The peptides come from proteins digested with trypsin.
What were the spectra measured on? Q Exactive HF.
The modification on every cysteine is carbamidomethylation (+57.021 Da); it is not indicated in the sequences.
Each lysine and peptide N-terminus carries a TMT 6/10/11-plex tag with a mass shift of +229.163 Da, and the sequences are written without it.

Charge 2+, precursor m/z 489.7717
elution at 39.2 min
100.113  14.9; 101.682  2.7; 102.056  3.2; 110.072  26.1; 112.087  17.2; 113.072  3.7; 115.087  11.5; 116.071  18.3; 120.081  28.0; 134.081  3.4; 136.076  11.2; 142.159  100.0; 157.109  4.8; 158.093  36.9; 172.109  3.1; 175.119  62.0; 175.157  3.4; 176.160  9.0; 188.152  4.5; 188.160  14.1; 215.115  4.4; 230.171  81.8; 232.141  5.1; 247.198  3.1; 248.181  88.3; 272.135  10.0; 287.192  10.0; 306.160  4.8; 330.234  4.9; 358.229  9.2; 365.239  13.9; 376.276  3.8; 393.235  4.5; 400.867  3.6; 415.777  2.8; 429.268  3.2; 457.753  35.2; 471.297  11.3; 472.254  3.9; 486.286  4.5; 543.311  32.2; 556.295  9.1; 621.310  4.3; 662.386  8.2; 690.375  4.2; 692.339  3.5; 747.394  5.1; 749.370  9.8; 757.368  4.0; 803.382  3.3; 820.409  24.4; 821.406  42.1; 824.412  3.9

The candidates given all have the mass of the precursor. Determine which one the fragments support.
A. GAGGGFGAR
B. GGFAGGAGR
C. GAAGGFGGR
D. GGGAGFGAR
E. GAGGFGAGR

Candidate C: GAAGGFGGR.

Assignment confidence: 99%
Matched peaks:
112.09,immonium R-NH3
120.08,immonium F
157.11,y1-H2O
158.09,y1-NH3
175.12,y1
215.12,y2-NH3
230.17,whole tag
232.14,y2
272.14,y3-NH3
287.19,b1
330.23,a2
358.23,b2
429.27,b3
486.29,b4
543.31,b5
621.31,y7
662.39,a6
690.38,b6
692.34,y8
747.39,b7